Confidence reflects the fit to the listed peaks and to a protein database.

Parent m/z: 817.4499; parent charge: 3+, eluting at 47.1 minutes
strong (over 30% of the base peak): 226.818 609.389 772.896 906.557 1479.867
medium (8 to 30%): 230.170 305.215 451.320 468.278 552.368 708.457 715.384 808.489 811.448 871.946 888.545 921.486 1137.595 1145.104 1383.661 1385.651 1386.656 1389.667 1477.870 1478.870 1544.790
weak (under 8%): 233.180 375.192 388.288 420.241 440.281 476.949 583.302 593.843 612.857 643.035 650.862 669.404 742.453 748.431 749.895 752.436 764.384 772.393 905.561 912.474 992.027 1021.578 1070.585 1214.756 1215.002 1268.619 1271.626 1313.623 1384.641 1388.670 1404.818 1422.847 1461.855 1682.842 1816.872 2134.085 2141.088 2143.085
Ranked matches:
- [+304.2071]-YS[+27.9949]NGK[+304.2071]NEDPTVGTK[+304.2071], probability 0.90
Modifications: a TMTpro tag on the N-terminus, formylation on S2, a TMTpro tag on K5 and a TMTpro tag on K14; Theoretical neutral mass: 2449.3271 Da; Precursor mass error: +0.3 ppm; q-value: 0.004; From protein: Major outer membrane protein (Bd0427, Q6MQN4); Residues whose order the peaks leave open: N3-K5, P9-T10
Explained peaks: [(451.32, "y1"), (552.37, "y2"), (609.39, "y3"), (708.46, "y4"), (906.56, "y6"), (1021.58, "y7"), (992.03, "y13^2"), (468.28, "b1"), (583.30, "b2"), (593.84, "b5^2"), (650.86, "b6^2"), (715.38, "b7^2"), (1544.79, "b8"), (772.90, "b8^2"), (871.95, "b10^2"), (921.49, "b11^2"), (888.55, "y6-18"), (764.38, "b8-17^2"), (912.47, "b11-18^2"), (440.28, "a1"), (811.45, "precursor-18^3"), (305.22, "tag ion")]

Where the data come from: The digesting enzyme was trypsin. The experiment used Orbitrap Fusion Lumos as its mass spectrometer.